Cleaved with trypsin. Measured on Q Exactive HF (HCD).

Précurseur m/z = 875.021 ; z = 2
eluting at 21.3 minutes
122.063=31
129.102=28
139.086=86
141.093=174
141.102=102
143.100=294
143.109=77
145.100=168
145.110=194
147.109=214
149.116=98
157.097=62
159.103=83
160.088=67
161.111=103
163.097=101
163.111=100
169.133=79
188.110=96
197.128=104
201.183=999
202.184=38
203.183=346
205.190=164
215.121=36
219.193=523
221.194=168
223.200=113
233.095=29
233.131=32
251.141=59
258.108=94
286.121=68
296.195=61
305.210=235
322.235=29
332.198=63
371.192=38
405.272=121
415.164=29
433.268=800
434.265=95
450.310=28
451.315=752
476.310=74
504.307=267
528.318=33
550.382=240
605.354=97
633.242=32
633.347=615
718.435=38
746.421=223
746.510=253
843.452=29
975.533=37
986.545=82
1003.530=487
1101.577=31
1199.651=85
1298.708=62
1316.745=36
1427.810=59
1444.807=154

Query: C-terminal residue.
Lysine (K)

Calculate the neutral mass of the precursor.
Applying (m/z − 1.00728) × 2 yields 1748.027 Da.

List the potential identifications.
[+304.2054]-QAQ[+0.9840]IQEPVVK[+304.2054], probability 99%

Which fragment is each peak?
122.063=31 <?>
129.102=28 <?>
139.086=86 <?>
141.093=174 <?>
141.102=102 <?>
143.100=294 <?>
143.109=77 <?>
145.100=168 <?>
145.110=194 <?>
147.109=214 <?>
149.116=98 <?>
157.097=62 <?>
159.103=83 <?>
160.088=67 <?>
161.111=103 <?>
163.097=101 <?>
163.111=100 <?>
169.133=79 <internal PV-CO>
188.110=96 <?>
197.128=104 <internal PV>
201.183=999 <?>
202.184=38 <?>
203.183=346 <?>
205.190=164 <?>
215.121=36 <?>
219.193=523 <?>
221.194=168 <?>
223.200=113 <?>
233.095=29 <?>
233.131=32 <?>
251.141=59 <?>
258.108=94 <internal QE>
286.121=68 <?>
296.195=61 <internal PVV>
305.210=235 <intact tag>
322.235=29 <?>
332.198=63 <?>
371.192=38 <internal Q[+0.9840]IQ>
405.272=121 <a1>
415.164=29 <?>
433.268=800 <b1>
434.265=95 <?>
450.310=28 <?>
451.315=752 <y1>
476.310=74 <a2>
504.307=267 <b2>
528.318=33 <?>
550.382=240 <y2>
605.354=97 <a3>
633.242=32 <?>
633.347=615 <b3>
718.435=38 <?>
746.421=223 <?>
746.510=253 <y4>
843.452=29 <?>
975.533=37 <a6>
986.545=82 <?>
1003.530=487 <b6>
1101.577=31 <?>
1199.651=85 <b8>
1298.708=62 <b9>
1316.745=36 <?>
1427.810=59 <?>
1444.807=154 <?>